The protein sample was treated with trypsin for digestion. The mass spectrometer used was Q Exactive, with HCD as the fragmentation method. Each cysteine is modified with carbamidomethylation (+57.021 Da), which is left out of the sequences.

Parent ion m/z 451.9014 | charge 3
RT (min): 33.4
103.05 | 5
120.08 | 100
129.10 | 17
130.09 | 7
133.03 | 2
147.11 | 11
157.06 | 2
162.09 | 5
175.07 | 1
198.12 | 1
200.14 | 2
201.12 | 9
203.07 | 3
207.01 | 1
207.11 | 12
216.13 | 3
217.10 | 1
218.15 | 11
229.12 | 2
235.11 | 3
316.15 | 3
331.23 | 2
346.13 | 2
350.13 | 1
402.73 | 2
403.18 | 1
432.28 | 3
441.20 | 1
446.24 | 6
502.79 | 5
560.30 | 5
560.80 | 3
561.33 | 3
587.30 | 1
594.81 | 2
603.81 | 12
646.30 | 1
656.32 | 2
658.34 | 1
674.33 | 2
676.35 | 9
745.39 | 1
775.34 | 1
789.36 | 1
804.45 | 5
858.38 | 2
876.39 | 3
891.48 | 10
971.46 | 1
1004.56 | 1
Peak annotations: y1+ +K = 147.11, y2+ +A = 218.15, y3+ +I = 331.23, y4+ +T = 432.28, y5+ +E = 561.33, y6+ +D = 676.35, y7+ +K = 804.45, y7++ = 402.73, y8+ +S = 891.48, y8++ = 446.24, y9+ +L = 1004.56, y9++ = 502.79, y10++ +D = 560.30, y11++ +S = 603.81, b2+ +FS = 235.11, b3+ +D = 350.13, y1-H2O+ = 129.10, y1-NH3+ = 130.09, y2-H2O+ = 200.14, y2-NH3+ = 201.12, y6-H2O+ = 658.34, y11-H2O++ = 594.81, b2-H2O+ = 217.10, a2+ = 207.11, SD-CO internal = 175.07, SK-H2O internal = 198.12, SD internal = 203.07, SK internal = 216.13, DL internal = 229.12, SDL internal = 316.15, DET internal = 346.13, SDLS internal = 403.18, immonium F = 120.08
Sequence: FSDLSKDETIAK, probability 99%
Molecular formula: C59H96N14O22
Theoretical neutral mass: 1352.6824 Da
Precursor error: +0.0 ppm
Intensity explained: 88%
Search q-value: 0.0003